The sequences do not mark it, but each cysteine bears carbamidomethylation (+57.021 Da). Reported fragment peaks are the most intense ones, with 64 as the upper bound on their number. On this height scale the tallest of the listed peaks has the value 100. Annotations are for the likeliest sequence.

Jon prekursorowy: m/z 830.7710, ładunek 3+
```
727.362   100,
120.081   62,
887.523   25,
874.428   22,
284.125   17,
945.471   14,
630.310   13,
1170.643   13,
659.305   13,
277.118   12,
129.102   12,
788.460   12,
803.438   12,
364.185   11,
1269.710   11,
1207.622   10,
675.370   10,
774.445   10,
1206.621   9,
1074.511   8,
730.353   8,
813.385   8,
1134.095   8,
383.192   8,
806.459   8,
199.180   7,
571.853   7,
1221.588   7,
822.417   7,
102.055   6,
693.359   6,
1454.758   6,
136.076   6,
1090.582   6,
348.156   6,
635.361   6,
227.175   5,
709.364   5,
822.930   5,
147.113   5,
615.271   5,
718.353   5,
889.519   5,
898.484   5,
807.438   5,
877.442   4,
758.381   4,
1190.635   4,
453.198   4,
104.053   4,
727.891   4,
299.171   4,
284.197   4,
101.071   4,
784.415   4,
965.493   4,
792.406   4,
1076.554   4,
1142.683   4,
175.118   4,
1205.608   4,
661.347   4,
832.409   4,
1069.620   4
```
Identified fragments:
147.113 y1
630.310 y5
727.362 y6
364.185 y6(2+)
874.428 y7
945.471 y8
1074.511 y9
1221.588 y10
227.175 b2
284.197 b3
675.370 b6
788.460 b7
887.523 b8
1170.643 b11
1269.710 b12
129.102 y1-H2O
199.180 a2
277.118 internal FE
284.125 internal PAD
348.156 internal FEA
383.192 internal VPAD
453.198 internal PPEE
659.305 internal PADVFE
101.071 immonium Q
102.055 immonium E
120.081 immonium F
136.076 immonium Y
Proposed peptide: LLGVEYIVPADVFEAFPPEEQK
Conf.: 0.99
Modifications: none; Formula: C118H176N24O35; Bonds covered: 13 of 21; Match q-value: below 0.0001

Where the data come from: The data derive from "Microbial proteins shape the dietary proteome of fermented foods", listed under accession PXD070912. Protein cleavage by trypsin. Fragmentation: HCD; instrument: Orbitrap Exploris 480.